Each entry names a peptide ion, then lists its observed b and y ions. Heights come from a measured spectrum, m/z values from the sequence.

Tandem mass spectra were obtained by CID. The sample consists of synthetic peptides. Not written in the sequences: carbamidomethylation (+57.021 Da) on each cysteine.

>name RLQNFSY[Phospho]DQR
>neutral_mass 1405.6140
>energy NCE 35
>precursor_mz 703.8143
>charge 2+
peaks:
	m/z 270.192 (I=5) b2
	m/z 303.178 (I=65) y2
	m/z 398.251 (I=4) b3
	m/z 418.204 (I=2) y3
	m/z 512.294 (I=5) b4
	m/z 625.764 (I=1) y9++
	m/z 659.362 (I=9) b5
	m/z 661.234 (I=4) y4
	m/z 746.394 (I=3) b6
	m/z 748.266 (I=4) y5
	m/z 895.335 (I=4) y6
	m/z 989.424 (I=3) b7
	m/z 1009.378 (I=5) y7
	m/z 1104.451 (I=100) b8
	m/z 1232.510 (I=5) b9
	m/z 1250.520 (I=3) y9

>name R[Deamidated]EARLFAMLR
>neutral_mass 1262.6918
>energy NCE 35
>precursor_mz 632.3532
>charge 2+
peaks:
	m/z 288.203 (I=2) y2
	m/z 419.243 (I=2) y3
	m/z 489.289 (I=100) y8++
	m/z 514.273 (I=1) b4
	m/z 545.297 (I=4) b9++
	m/z 553.811 (I=36) y9++
	m/z 637.349 (I=4) y5
	m/z 750.433 (I=7) y6
	m/z 845.463 (I=2) b7
	m/z 976.503 (I=5) b8
	m/z 977.571 (I=2) y8
	m/z 1089.587 (I=11) b9

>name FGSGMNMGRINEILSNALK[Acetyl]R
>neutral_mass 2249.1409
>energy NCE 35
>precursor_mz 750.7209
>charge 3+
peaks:
	m/z 292.129 (I=2) b3
	m/z 345.224 (I=10) y2
	m/z 365.714 (I=1) y6++
	m/z 422.256 (I=6) y7++
	m/z 458.309 (I=31) y3
	m/z 469.702 (I=5) b9++
	m/z 478.798 (I=2) y8++
	m/z 480.191 (I=3) b5
	m/z 526.244 (I=3) b10++
	m/z 529.346 (I=19) y4
	m/z 543.319 (I=2) y9++
	m/z 583.266 (I=9) b11++
	m/z 594.234 (I=3) b6
	m/z 600.341 (I=5) y10++
	m/z 643.389 (I=35) y5
	m/z 647.787 (I=36) b12++
	m/z 656.883 (I=2) y11++
	m/z 704.329 (I=60) b13++
	m/z 725.275 (I=5) b7
	m/z 730.421 (I=100) y6
	m/z 734.933 (I=6) y12++
	m/z 760.871 (I=12) b14++
	m/z 763.444 (I=11) y13++
	m/z 782.296 (I=2) b8
	m/z 804.387 (I=17) b15++
	m/z 828.964 (I=10) y14++
	m/z 843.505 (I=59) y7
	m/z 861.409 (I=6) b16++
	m/z 885.986 (I=25) y15++
	m/z 896.927 (I=33) b17++
	m/z 938.397 (I=6) b9
	m/z 951.506 (I=6) y16++
	m/z 953.469 (I=13) b18++
	m/z 956.589 (I=14) y8
	m/z 980.017 (I=15) y17++
	m/z 1023.533 (I=12) y18++
	m/z 1038.522 (I=25) b19++
	m/z 1051.481 (I=10) b10
	m/z 1085.631 (I=5) y9
	m/z 1165.524 (I=2) b11
	m/z 1199.674 (I=4) y10
	m/z 1294.567 (I=3) b12
	m/z 1312.758 (I=1) y11
	m/z 1407.651 (I=3) b13